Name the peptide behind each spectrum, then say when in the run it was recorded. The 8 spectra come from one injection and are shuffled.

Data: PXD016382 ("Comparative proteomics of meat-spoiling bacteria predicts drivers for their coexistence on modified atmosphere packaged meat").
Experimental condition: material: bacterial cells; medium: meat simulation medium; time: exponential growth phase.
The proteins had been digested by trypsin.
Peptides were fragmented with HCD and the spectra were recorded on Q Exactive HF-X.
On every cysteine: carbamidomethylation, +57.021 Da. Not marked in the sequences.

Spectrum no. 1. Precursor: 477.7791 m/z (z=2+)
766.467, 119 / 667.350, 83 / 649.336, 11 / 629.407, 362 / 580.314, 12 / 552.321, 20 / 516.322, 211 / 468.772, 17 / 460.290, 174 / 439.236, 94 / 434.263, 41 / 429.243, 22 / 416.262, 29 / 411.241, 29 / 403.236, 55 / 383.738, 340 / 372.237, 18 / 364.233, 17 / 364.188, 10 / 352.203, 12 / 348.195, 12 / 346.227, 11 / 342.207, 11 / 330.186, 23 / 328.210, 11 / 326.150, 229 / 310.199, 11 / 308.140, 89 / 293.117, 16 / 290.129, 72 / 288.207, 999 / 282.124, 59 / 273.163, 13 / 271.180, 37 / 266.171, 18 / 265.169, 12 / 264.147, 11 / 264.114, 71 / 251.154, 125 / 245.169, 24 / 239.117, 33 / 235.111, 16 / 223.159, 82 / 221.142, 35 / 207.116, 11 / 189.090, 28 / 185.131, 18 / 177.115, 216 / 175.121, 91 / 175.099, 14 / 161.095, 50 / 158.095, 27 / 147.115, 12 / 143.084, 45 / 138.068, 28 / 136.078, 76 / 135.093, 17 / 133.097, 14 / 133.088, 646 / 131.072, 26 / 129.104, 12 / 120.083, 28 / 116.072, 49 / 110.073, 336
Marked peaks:
| m/z | ion |
|---|---|
| 110.073 | immonium H |
| 158.095 | y1-NH3 |
| 161.095 | a2 |
| 175.121 | y1 |
| 189.090 | b2 |
| 223.159 | int. HL-CO |
| 239.117 | int. TH |
| 251.154 | int. HL |
| 271.180 | y2-NH3 |
| 288.207 | y2 |
| 308.140 | b3-H2O |
| 326.150 | b3 |
| 342.207 | int. LLD |
| 352.203 | int. THL |
| 383.738 | y6++ |
| 403.236 | y3 |
| 411.241 | a4 |
| 434.263 | y7++ |
| 439.236 | b4 |
| 468.772 | prec-H2O++ |
| 516.322 | y4 |
| 552.321 | b5 |
| 629.407 | y5 |
| 649.336 | b6-H2O |
| 667.350 | b6 |
| 766.467 | y6 |
Best hit: STHLLDLR
Conf.: 99%
Retention time: 45.1 min

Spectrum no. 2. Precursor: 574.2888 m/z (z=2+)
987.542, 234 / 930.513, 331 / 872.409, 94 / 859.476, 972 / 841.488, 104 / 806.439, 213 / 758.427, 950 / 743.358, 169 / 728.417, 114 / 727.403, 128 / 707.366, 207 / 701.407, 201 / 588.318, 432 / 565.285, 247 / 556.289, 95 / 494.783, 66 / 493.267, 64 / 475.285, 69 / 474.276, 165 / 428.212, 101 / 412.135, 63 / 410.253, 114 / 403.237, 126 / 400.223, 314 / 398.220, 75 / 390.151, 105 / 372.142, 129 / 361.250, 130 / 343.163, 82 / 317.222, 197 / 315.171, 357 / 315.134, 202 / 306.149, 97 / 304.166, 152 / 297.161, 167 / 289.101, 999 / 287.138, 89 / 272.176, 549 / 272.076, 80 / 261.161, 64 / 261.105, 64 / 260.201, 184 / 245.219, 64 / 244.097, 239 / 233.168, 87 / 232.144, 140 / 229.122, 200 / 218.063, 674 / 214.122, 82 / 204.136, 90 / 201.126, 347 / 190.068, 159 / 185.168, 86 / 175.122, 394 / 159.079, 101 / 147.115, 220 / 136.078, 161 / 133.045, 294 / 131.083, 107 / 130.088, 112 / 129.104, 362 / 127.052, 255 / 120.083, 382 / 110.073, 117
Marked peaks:
| m/z | ion |
|---|---|
| 131.083 | int. TG-CO |
| 133.045 | a1 |
| 159.079 | int. TG |
| 175.122 | y1 |
| 190.068 | a2 |
| 201.126 | int. VE-CO |
| 218.063 | b2 |
| 229.122 | int. VE |
| 261.105 | a3 |
| 287.138 | y2-NH3 |
| 289.101 | b3 |
| 304.166 | y2 |
| 372.142 | b4-H2O |
| 390.151 | b4 |
| 403.237 | y3 |
| 474.276 | y4 |
| 565.285 | prec-H2O++ |
| 588.318 | y5 |
| 701.407 | y6 |
| 758.427 | y7 |
| 859.476 | y8 |
| 930.513 | y9 |
| 987.542 | y10 |
Best hit: CGATGLNAVER
Conf.: 99%
Retention time: 32.6 min

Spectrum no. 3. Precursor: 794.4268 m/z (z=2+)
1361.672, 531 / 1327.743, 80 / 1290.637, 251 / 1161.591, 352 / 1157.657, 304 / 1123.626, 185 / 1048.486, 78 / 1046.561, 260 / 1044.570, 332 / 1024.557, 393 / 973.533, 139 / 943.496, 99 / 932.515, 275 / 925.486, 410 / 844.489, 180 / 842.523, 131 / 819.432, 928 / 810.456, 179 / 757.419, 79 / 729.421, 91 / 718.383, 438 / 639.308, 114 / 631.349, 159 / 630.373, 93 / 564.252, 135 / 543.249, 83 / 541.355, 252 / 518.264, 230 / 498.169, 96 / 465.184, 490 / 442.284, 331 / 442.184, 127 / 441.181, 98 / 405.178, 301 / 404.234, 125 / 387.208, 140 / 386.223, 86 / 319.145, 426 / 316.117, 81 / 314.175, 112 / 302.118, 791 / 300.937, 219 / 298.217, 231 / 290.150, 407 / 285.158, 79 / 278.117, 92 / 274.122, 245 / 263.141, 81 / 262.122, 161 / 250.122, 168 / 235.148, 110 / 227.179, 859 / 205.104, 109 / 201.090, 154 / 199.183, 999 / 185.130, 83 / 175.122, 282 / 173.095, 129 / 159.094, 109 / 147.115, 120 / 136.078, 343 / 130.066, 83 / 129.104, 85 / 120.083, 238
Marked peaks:
| m/z | ion |
|---|---|
| 173.095 | int. AE-CO |
| 175.122 | y1 |
| 185.130 | int. LA |
| 199.183 | a2 |
| 201.090 | int. AE |
| 227.179 | b2 |
| 290.150 | y2 |
| 298.217 | b3 |
| 314.175 | int. LAE |
| 316.117 | int. AEN(deam) |
| 405.178 | y3 |
| 518.264 | y4 |
| 631.349 | y5 |
| 639.308 | b6-NH3 |
| 718.383 | y6 |
| 819.432 | y7 |
| 932.515 | y8 |
| 1046.561 | y9 |
| 1161.591 | y10 |
| 1290.637 | y11 |
| 1361.672 | y12 |
Best hit: LLAEN(deam)NLTSLIDDR
Conf.: 98%
Retention time: 57.1 min

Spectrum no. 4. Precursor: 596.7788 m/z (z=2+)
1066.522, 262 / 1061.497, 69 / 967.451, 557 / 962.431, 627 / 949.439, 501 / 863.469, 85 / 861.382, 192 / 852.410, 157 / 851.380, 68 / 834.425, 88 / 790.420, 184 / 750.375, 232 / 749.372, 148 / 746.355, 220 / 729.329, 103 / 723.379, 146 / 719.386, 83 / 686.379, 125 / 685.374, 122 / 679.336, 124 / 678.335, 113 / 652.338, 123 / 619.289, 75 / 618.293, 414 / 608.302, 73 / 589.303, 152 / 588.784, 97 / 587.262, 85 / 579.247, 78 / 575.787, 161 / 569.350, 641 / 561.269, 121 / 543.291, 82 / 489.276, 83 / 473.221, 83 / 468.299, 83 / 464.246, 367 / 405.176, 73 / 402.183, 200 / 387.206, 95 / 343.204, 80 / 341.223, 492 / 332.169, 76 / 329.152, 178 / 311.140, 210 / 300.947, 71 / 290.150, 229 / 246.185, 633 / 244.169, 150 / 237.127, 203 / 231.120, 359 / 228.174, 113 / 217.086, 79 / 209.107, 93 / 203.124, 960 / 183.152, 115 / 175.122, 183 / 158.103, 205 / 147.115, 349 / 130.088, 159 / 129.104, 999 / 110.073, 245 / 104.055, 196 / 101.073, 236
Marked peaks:
| m/z | ion |
|---|---|
| 101.073 | immonium Q |
| 104.055 | immonium M |
| 175.122 | y1 |
| 203.124 | a2 |
| 231.120 | b2 |
| 290.150 | y2 |
| 329.152 | int. GGVD |
| 332.169 | b3 |
| 405.176 | y3 |
| 561.269 | y5 |
| 618.293 | y6 |
| 729.329 | y7-NH3 |
| 746.355 | y7 |
| 861.382 | y8 |
| 962.431 | y9 |
| 1061.497 | y10 |
Best hit: MVTDQGGVDDR
Conf.: 99%
Retention time: 27.8 min

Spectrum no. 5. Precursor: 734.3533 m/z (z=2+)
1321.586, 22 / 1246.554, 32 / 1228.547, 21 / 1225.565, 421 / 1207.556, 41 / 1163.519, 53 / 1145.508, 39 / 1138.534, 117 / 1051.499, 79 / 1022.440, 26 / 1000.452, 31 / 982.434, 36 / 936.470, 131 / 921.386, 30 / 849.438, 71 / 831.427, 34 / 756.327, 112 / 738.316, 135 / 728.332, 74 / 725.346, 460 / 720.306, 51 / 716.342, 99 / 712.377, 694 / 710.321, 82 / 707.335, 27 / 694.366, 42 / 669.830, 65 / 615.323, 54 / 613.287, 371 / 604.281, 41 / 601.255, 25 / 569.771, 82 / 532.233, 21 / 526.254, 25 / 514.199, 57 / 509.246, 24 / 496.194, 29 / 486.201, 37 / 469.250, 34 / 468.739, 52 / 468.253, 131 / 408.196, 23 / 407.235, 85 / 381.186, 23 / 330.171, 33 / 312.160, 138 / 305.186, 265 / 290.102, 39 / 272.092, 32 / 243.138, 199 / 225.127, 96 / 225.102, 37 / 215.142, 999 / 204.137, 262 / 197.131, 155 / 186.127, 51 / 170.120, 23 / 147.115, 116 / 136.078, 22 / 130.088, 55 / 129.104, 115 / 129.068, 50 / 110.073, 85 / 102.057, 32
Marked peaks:
| m/z | ion |
|---|---|
| 102.057 | a1 |
| 110.073 | immonium H |
| 129.104 | y1-H2O |
| 130.088 | y1-NH3 |
| 136.078 | immonium Y |
| 147.115 | y1 |
| 186.127 | y2-H2O |
| 204.137 | y2 |
| 215.142 | a2 |
| 225.102 | int. SH |
| 225.127 | b2-H2O |
| 243.138 | b2 |
| 272.092 | int. SSD-H2O |
| 290.102 | int. SSD |
| 305.186 | y3 |
| 312.160 | b3-H2O |
| 330.171 | b3 |
| 408.196 | int. PFY |
| 468.253 | y4 |
| 468.739 | y8++ |
| 509.246 | int. PFYT |
| 526.254 | y9++ |
| 532.233 | b5 |
| 569.771 | y10++ |
| 601.255 | b6-H2O |
| 604.281 | y11-H2O++ |
| 613.287 | y11++ |
| 615.323 | y5 |
| 669.830 | y12++ |
| 694.366 | y6-H2O |
| 712.377 | y6 |
| 725.346 | prec-H2O++ |
| 728.332 | a7 |
| 738.316 | b7-H2O |
| 756.327 | b7 |
| 831.427 | y7-H2O |
| 849.438 | y7 |
| 936.470 | y8 |
| 982.434 | b9-H2O |
| 1000.452 | b9 |
| 1051.499 | y9 |
| 1138.534 | y10 |
| 1145.508 | b10-H2O |
| 1163.519 | b10 |
| 1207.556 | y11-H2O |
| 1225.565 | y11 |
| 1246.554 | b11-H2O |
| 1321.586 | b12 |
Best hit: EISSDSHPFYTGK
Conf.: 99%
Retention time: 37.9 min

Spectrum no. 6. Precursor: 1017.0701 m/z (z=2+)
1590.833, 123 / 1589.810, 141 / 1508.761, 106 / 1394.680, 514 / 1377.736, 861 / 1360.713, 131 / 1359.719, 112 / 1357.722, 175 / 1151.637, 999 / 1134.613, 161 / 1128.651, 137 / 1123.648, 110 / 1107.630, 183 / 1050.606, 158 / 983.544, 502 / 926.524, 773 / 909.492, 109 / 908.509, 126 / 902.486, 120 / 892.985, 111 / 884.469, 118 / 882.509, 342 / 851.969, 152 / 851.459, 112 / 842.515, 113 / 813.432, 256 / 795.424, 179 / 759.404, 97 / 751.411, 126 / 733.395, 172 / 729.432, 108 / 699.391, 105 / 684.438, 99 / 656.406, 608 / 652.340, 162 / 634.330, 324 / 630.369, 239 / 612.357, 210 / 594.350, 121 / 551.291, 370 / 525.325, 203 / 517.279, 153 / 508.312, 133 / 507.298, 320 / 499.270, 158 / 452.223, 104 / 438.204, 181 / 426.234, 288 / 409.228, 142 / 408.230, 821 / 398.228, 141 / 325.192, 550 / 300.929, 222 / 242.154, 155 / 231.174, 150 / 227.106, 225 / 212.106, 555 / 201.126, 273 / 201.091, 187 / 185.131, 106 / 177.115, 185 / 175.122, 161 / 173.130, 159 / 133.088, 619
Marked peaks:
| m/z | ion |
|---|---|
| 231.174 | y2 |
| 325.192 | int. PNL |
| 398.228 | b3 |
| 438.204 | int. PEPN |
| 499.270 | b4 |
| 551.291 | int. PEPNL |
| 594.350 | b5-H2O |
| 612.357 | b5 |
| 652.340 | int. PEPNLT |
| 656.406 | y6 |
| 699.391 | b6 |
| 795.424 | b7-H2O |
| 813.432 | b7 |
| 851.459 | b16++ |
| 882.509 | y8 |
| 892.985 | b17-H2O++ |
| 908.509 | b8-H2O |
| 909.492 | b8-NH3 |
| 926.524 | b8 |
| 983.544 | b9 |
| 1050.606 | y10 |
| 1107.630 | y11 |
| 1123.648 | a11 |
| 1134.613 | b11-NH3 |
| 1151.637 | b11 |
| 1359.719 | b13-H2O |
| 1360.713 | b13-NH3 |
| 1377.736 | b13 |
Best hit: FLHTLSNLGPAPEPNLTVL
Conf.: 99%
Retention time: 59.9 min

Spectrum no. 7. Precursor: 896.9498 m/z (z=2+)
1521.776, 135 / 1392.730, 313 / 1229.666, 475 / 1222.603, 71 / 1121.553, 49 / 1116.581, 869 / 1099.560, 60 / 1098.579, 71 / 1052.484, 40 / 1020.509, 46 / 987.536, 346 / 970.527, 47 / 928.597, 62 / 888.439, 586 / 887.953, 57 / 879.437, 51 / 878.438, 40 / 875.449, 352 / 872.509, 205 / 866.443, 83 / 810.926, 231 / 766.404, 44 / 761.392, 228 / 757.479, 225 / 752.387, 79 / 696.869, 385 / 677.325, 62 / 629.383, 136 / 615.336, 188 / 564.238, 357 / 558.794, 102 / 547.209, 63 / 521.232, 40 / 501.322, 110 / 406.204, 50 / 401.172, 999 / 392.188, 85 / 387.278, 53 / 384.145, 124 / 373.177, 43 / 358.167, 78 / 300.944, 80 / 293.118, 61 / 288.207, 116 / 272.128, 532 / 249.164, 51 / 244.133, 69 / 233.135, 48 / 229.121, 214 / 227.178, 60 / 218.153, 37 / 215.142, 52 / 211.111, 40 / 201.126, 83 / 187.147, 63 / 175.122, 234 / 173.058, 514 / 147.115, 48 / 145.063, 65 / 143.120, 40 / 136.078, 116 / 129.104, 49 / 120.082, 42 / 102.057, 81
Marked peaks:
| m/z | ion |
|---|---|
| 102.057 | immonium E |
| 136.078 | immonium Y |
| 145.063 | a1 |
| 173.058 | b1 |
| 175.122 | y1 |
| 201.126 | int. VE-CO |
| 211.111 | int. VE-H2O |
| 229.121 | int. VE |
| 244.133 | a2 |
| 272.128 | b2 |
| 288.207 | y2 |
| 293.118 | int. EY |
| 358.167 | int. IED |
| 373.177 | a3 |
| 387.278 | y3 |
| 392.188 | int. VEY |
| 401.172 | b3 |
| 406.204 | int. EYI |
| 501.322 | y4 |
| 521.232 | int. YIED |
| 558.794 | y9++ |
| 564.238 | b4 |
| 615.336 | y10++ |
| 629.383 | y5 |
| 677.325 | b5 |
| 696.869 | y11++ |
| 752.387 | y12-H2O++ |
| 757.479 | y6 |
| 761.392 | y12++ |
| 810.926 | y13++ |
| 872.509 | y7 |
| 887.953 | prec-H2O++ |
| 888.439 | prec-NH3++ |
| 987.536 | y8 |
| 1098.579 | y9-H2O |
| 1099.560 | y9-NH3 |
| 1116.581 | y9 |
| 1229.666 | y10 |
| 1392.730 | y11 |
| 1521.776 | y12 |
Best hit: (carb)-EVEYIEDDKQNVIR
Conf.: 90%
Retention time: 45.9 min

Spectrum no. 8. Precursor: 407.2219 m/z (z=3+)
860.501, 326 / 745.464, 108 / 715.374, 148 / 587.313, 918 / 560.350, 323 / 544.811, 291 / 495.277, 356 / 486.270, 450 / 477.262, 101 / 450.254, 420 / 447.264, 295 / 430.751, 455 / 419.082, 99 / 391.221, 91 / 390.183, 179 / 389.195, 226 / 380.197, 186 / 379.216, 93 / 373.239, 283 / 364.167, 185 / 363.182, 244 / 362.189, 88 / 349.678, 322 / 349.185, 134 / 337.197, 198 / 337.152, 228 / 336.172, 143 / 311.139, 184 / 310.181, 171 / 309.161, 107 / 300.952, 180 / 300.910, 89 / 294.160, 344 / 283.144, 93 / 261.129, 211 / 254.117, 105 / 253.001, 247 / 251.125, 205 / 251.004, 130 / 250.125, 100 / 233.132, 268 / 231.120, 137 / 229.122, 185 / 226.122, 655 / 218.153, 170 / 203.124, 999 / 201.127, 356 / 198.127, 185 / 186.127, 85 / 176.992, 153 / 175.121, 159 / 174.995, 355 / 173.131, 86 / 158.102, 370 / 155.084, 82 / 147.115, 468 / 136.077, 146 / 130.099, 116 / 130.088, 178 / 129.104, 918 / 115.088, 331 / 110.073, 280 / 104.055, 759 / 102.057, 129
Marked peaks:
| m/z | ion |
|---|---|
| 102.057 | immonium E |
| 104.055 | immonium M |
| 129.104 | y1-H2O |
| 130.088 | y1-NH3 |
| 147.115 | y1 |
| 201.127 | y2-NH3 |
| 203.124 | a2 |
| 218.153 | y2 |
| 231.120 | b2 |
| 373.239 | y7++ |
| 430.751 | y8++ |
| 447.264 | y4 |
| 486.270 | y9-H2O++ |
| 495.277 | y9++ |
| 544.811 | y10++ |
| 560.350 | y5 |
| 745.464 | y7 |
| 860.501 | y8 |
Best hit: MVEN(deam)GKLTQAK
Conf.: 99%
Retention time: 27.5 min